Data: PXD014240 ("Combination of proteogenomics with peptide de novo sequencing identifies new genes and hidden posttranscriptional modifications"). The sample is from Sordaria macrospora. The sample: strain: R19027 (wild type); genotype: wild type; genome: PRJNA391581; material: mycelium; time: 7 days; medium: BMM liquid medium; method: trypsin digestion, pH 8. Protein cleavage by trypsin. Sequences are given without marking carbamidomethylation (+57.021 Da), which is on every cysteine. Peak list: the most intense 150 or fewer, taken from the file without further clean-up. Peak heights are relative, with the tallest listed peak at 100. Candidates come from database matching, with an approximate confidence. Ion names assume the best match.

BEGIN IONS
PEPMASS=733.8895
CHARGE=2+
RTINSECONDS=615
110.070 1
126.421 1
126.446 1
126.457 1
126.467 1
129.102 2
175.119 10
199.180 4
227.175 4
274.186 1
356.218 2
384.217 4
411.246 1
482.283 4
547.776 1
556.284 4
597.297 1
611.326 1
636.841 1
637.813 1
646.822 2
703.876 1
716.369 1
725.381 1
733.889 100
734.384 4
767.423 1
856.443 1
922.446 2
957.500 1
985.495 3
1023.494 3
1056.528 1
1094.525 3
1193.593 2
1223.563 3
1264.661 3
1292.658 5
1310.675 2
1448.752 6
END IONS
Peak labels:
y1 175.119
y2 274.186
y3 411.246
y4 482.283
y5 611.326
y6 767.423
y6^2 384.217
y10^2 556.284
b2 227.175
b3 356.218
b8 856.443
b9 985.495
b10 1056.528
b11 1193.593
b11^2 597.297
b12 1292.658
y8-NH3 922.446
y9-NH3 1023.494
y10-NH3 1094.525
y10-NH3^2 547.776
y11-NH3 1223.563
a2 199.180
a9 957.500
a12 1264.661
p-NH3^2 725.381
p^2 733.889
imm. H 110.070
p^2 13C 734.384
Top hit: LLEATGDREAHVR [almost certain, 99%]
Modified residues: none; Calculated mass: 1465.7637 Da; Precursor error: +0.5 ppm; Intensity explained: 91%; Bond coverage: 8 of 12; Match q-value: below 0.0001; Protein match: GST N-terminal domain-containing protein (SMACR_00542, A0A8S9A122); Residues: 231-243; Order not fixed by the main ion series: A4-D7